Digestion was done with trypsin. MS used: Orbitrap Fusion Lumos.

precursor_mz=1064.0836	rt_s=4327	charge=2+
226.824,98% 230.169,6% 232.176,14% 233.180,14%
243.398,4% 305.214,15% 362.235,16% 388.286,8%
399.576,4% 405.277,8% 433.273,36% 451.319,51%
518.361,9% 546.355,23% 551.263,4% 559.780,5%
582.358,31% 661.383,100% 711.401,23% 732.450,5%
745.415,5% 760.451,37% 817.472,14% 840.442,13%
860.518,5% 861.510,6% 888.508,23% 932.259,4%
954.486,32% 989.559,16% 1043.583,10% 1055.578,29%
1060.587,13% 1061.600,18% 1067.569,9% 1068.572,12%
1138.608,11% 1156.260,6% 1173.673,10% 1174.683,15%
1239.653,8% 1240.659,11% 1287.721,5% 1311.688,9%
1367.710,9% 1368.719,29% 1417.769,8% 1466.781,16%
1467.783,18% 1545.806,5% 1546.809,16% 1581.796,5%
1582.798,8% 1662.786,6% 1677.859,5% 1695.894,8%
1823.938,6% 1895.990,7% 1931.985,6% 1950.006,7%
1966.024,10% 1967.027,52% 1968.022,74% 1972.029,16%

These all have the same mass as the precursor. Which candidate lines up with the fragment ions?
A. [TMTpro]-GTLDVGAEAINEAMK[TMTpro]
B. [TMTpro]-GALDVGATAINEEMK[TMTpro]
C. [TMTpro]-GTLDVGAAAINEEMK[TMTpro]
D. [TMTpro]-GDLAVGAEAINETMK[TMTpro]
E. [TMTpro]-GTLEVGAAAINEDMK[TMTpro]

B fits best. Matched b and y ions: 4 for A, 23 for B, 13 for C, 11 for D and 5 for E.

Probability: 0.99
Peak labels: 451.319 -> y1, 582.358 -> y2, 711.401 -> y3, 840.442 -> y4, 954.486 -> y5, 1067.569 -> y6, 1138.608 -> y7, 1239.653 -> y8, 1367.710 -> y10, 1466.781 -> y11, 1581.796 -> y12, 362.235 -> b1, 433.273 -> b2, 546.355 -> b3, 661.383 -> b4, 760.451 -> b5, 817.472 -> b6, 888.508 -> b7, 989.559 -> b8, 1060.587 -> b9, 1173.673 -> b10, 1287.721 -> b11, 1545.806 -> b13, 1677.859 -> y13-NH3, 405.277 -> a2, 518.361 -> a3, 732.450 -> a5, 860.518 -> a7, 305.214 -> tag ion, 1240.659 -> y8 M+1, 1467.783 -> y11 M+1, 1582.798 -> y12 M+1